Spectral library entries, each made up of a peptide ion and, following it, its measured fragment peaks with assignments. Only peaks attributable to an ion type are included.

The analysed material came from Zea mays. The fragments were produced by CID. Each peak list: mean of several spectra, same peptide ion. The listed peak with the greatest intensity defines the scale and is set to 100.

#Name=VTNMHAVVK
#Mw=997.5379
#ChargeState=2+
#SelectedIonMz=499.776
Peak: 246.176, Intensity: 9 "y2"
Peak: 297.150, Intensity: 8 "b3-H2O"
Peak: 308.166, Intensity: 9 "int(HAV)"
Peak: 315.160, Intensity: 8 "b3"
Peak: 345.243, Intensity: 8 "y3"
Peak: 383.142, Intensity: 14 "int(NMH)"
Peak: 399.712, Intensity: 12 "y7^2"
Peak: 407.233, Intensity: 9 "int(HAVV)"
Peak: 416.279, Intensity: 23 "y4"
Peak: 439.205, Intensity: 10 "int(MHAV)"
Peak: 441.230, Intensity: 8 "y8-H2O^2"
Peak: 441.723, Intensity: 8 "y8-NH3^2"
Peak: 450.234, Intensity: 47 "y8^2"
Peak: 454.179, Intensity: 24 "int(NMHA)"
Peak: 484.189, Intensity: 14 "int(TNMH)"
Peak: 553.337, Intensity: 50 "y5"
Peak: 555.258, Intensity: 11 "a5"
Peak: 583.257, Intensity: 15 "b5"
Peak: 626.297, Intensity: 13 "a6"
Peak: 636.284, Intensity: 10 "b6-H2O"
Peak: 637.269, Intensity: 11 "b6-NH3"
Peak: 654.293, Intensity: 71 "b6"
Peak: 684.375, Intensity: 48 "y6"
Peak: 725.365, Intensity: 11 "a7"
Peak: 736.338, Intensity: 9 "b7-NH3"
Peak: 753.360, Intensity: 59 "b7"
Peak: 781.391, Intensity: 10 "y7-NH3"
Peak: 798.417, Intensity: 100 "y7"
Peak: 852.426, Intensity: 16 "b8"
Peak: 881.452, Intensity: 8 "y8-H2O"
Peak: 882.441, Intensity: 9 "y8-NH3"
Peak: 899.464, Intensity: 81 "y8"
Confidence in the match: confident, 99%